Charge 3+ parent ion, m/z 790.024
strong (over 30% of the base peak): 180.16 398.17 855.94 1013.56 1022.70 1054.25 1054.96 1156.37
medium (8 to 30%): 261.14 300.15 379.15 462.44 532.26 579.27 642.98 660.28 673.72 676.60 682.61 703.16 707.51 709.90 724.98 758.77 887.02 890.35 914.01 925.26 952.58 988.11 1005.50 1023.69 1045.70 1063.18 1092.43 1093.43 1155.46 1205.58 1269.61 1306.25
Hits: not identified

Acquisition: The study covers Rattus norvegicus and Mus musculus. MS2 resolution: low (0.5 m/z tolerance).